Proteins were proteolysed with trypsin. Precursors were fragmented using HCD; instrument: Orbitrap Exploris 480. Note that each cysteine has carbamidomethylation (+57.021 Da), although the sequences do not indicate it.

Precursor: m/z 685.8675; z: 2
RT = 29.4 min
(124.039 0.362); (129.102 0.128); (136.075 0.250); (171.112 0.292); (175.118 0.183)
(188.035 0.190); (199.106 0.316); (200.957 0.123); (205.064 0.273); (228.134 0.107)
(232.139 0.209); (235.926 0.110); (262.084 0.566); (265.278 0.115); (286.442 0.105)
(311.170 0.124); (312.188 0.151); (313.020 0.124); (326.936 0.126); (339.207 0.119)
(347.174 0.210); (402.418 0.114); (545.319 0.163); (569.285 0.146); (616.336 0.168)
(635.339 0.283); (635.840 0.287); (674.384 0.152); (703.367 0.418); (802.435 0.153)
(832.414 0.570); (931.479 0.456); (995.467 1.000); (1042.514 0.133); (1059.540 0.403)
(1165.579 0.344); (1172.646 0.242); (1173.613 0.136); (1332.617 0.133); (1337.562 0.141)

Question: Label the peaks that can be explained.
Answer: y1 +R 175.12, y2 +G 232.14, y6 674.38, y7 +Q 802.44, y8 +E 931.48, y9 +Q 1059.54, y11^2 +PL 635.34, b2 +TP 199.11, b3 +L 312.19, b5 +QE 569.29, y9-NH3 1042.51, a2 171.11, y11^2 M+1 635.84

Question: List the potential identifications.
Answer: TPLQEQESIIGR (0.99)

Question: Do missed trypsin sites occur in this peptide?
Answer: None.